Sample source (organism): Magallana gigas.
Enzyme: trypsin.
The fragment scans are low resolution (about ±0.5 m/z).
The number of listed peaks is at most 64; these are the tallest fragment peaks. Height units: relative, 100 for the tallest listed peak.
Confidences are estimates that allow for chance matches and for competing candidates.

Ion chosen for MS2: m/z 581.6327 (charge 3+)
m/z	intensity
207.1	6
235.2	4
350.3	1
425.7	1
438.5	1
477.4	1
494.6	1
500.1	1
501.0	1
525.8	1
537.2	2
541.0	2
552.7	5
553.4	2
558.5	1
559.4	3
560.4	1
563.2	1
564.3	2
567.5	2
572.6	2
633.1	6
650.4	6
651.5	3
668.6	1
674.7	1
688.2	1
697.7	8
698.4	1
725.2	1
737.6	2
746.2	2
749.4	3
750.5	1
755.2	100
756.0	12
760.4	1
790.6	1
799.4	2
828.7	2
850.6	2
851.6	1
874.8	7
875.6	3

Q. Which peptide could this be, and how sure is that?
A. SFDELGTLIKDVYDK
Posterior probability: 99%

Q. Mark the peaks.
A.
ion	m/z
y11++	633.1
y12++ +E	697.7
y13++ +D	755.2
y14++ +F	828.7
b2+ +SF	235.2
y6-H2O+	749.4
a2+	207.1
a5+	564.3

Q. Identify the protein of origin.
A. ATP-citrate synthase (CGI_10025561, K1RTR1), residues 778 to 792 (other genes whose proteins hold it: 1).

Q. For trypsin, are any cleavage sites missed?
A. 1 missed: after K10.

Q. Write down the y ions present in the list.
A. y11, y12, y13 and y14.

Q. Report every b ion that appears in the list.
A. b2.